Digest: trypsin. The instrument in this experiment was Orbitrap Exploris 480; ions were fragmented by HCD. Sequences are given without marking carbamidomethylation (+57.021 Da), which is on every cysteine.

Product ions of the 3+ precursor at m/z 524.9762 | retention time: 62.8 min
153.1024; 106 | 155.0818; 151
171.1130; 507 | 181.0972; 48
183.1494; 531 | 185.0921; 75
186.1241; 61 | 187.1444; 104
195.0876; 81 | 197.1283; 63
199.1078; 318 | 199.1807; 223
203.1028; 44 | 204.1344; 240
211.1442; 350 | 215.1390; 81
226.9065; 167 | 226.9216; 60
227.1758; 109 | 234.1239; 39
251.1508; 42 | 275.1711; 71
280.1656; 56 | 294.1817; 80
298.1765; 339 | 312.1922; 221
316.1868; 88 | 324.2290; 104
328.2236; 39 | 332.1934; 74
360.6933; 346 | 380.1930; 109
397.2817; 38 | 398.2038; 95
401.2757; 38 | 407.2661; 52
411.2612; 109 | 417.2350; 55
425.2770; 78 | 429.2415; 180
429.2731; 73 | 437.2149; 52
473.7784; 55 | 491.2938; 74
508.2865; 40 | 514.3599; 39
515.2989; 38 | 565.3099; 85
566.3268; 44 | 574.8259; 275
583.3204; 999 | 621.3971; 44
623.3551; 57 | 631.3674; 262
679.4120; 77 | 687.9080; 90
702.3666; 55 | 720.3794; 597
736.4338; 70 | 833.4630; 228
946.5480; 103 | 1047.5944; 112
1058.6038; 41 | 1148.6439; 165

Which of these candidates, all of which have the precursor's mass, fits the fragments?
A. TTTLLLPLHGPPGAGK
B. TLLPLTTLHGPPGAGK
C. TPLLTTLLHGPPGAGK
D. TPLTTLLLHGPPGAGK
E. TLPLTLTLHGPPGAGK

C: TPLLTTLLHGPPGAGK.

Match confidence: near certain, 99%
Ions assigned: internal GP (155.0818), a2+ (171.1130), b2-H2O+ (181.0972), internal PL-CO (183.1494), internal TT-H2O (185.0921), y2-H2O+ (186.1241), internal LT-CO (187.1444), internal HG (195.0876), internal LT-H2O (197.1283), b2+ (199.1078), internal LL-CO (199.1807), internal TT (203.1028), y2+ (204.1344), internal PL (211.1442), internal LT (215.1390), internal LL (227.1758), internal LH (251.1508), y3+ (275.1711), b3-H2O+ (294.1817), internal LTT-H2O (298.1765), b3+ (312.1922), internal LTT (316.1868), internal PLL (324.2290), internal LLT (328.2236), y4+ (332.1934), y8++ (360.6933), internal PPGAG (380.1930), a4+ (397.2817), b4-H2O+ (407.2661), y9++ (417.2350), b4+ (425.2770), y5+ (429.2415), internal LLTT (429.2731), y10++ (473.7784), y15+++ (491.2938), y12++ (574.8259), y7+ (583.3204), y13++ (631.3674), y14++ (687.9080), y8+ (720.3794), y15++ (736.4338), y9+ (833.4630), y10+ (946.5480), y11+ (1047.5944), y12+ (1148.6439)